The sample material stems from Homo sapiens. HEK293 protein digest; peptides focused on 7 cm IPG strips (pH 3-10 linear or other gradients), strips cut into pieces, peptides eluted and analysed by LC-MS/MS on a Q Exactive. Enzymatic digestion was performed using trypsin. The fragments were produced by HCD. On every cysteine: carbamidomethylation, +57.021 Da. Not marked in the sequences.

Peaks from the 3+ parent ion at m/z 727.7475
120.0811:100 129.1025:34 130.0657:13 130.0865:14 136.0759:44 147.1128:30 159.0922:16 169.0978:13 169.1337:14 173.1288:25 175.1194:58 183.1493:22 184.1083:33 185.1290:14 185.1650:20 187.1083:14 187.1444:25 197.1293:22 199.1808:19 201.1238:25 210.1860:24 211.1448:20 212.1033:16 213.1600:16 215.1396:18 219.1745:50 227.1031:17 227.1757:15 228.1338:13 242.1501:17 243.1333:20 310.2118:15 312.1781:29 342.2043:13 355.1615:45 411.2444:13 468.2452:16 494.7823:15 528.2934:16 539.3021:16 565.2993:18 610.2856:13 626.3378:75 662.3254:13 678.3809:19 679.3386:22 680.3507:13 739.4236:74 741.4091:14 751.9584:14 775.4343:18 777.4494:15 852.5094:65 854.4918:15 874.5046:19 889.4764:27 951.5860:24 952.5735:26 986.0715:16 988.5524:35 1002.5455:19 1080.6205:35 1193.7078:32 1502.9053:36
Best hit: NPPEQLPIVLQ[+0.9840]VLLSQVHR (0.99)
Modified residues: deamidation on Q11
Explained intensity: 46%
Protein: Regulatory-associated protein of mTOR (RPTOR, Q8N122)
Protein's organism: Homo sapiens
Neutral mass: 2180.221 Da
Residues whose order the peaks leave open: N1-P2, P3-L6, P7-I8
Peak annotations:
m/z 175.12: y1
m/z 312.18: y2
m/z 411.24: y3
m/z 539.30: y4
m/z 626.34: y5
m/z 739.42: y6
m/z 852.51: y7
m/z 951.59: y8
m/z 1080.62: y9
m/z 1193.71: y10
m/z 1502.91: y13
m/z 751.96: y13++
m/z 212.10: b2
m/z 679.34: b6
m/z 889.48: b8
m/z 988.55: b9
m/z 662.33: b6-NH3
m/z 184.11: a2
m/z 310.21: int. PIV
m/z 342.20: int. VLQ[+0.9840]
m/z 355.16: int. PEQ
m/z 468.25: int. PEQL
m/z 565.30: int. PPEQL
m/z 678.38: int. PEQLPI